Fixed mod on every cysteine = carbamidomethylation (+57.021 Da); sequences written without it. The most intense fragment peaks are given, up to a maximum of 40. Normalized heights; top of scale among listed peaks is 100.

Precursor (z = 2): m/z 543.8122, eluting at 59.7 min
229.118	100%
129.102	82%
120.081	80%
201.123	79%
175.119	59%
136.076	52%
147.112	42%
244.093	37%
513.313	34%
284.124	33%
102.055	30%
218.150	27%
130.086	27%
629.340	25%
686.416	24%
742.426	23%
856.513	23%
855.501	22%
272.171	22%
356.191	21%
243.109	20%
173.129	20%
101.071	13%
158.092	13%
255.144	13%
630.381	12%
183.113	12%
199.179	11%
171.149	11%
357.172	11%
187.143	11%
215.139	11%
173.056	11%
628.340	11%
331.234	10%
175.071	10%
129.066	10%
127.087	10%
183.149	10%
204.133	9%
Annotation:
| m/z | ion |
|---|---|
| 147.112 | y1 |
| 218.150 | y2 |
| 331.234 | y3 |
| 686.416 | y6 |
| 129.102 | y1-H2O |
| 130.086 | y1-NH3 |
| 201.123 | y2-NH3 |
| 284.124 | b3-H2O |
| 175.071 | a2 |
| 356.191 | int. NQL |
| 101.071 | immonium Q |
Peptide call: DSVVNQLLAK
Confidence: probable, 90%
Modifications: none; Formula: C47H83N13O16; From protein: Vesicle-fusing ATPase (PTTT1_LOCUS49312, A0A8J9TMG8); Organism: Phaeodactylum tricornutum

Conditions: Source organism: Phaeodactylum tricornutum. 20 µg protein stacked in NuPAGE gel, in-gel trypsin digestion, tip-based strong cation exchange into 4 fractions, C18 desalting; nanoLC (Reprosil C18, 140 min gradient) on Q Exactive HF, data-dependent MS/MS. Sample conditions: strain: Pt1 CCMP2561; material: cells; time: 7 days. The peptides come from proteins digested with trypsin. Run on Q Exactive HF, fragmented with HCD.